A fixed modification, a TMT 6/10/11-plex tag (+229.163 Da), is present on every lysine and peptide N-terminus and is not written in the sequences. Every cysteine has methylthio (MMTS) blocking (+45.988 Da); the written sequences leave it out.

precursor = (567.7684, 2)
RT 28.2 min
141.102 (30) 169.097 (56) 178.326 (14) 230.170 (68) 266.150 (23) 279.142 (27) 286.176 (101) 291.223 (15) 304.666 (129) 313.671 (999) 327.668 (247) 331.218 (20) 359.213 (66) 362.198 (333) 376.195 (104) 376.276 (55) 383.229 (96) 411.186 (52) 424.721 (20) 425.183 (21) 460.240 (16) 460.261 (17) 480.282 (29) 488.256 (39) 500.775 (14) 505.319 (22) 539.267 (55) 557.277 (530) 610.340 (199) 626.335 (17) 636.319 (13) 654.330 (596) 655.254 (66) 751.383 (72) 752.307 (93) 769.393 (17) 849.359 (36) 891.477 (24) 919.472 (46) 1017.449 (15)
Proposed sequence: EES[Phospho]PPPAV, 0.99
PTMs: phosphorylation on S3
Chemical formula: C44[13C]4H77N9[15N]O19P
Calculated monoisotopic mass: 1133.5209 Da
Backbone bonds with an ion: 6 of 7
Labelled peaks: 141.102: internal PA-28, 169.097: internal PA, 230.170: intact tag, 266.150: internal PPA, 286.176: y3, 331.218: a1, 359.213: b1, 383.229: y4, 460.261: a2, 480.282: y5, 488.256: b2, 557.277: b3-98, 654.330: b4-98, 655.254: b3, 751.383: b5-98, 752.307: b4, 849.359: b5, 919.472: b7-98, 1017.449: b7

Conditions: The sample analysed here came from Mus musculus. The study asks how the natural compound Corylin delays aging in mice, using proteome, phosphoproteome and lysine acetylome profiling of quadriceps, kidney and liver from male and female mice. Young, aged, and aged Corylin-treated mice are compared, with samples multiplexed by TMT 10-plex labeling alongside a pooled reference channel. These runs are the phosphoproteome part. Recorded for this sample: strain: C57BL/6J; material: quadriceps muscle; extract: TiO2 phosphopeptide enrichment (acetyl-lysine flow-through); sex: male; mixed groups: young, aged, aged + Corylin, pooled reference. enzyme=trypsin. Instrument = Orbitrap Fusion Lumos.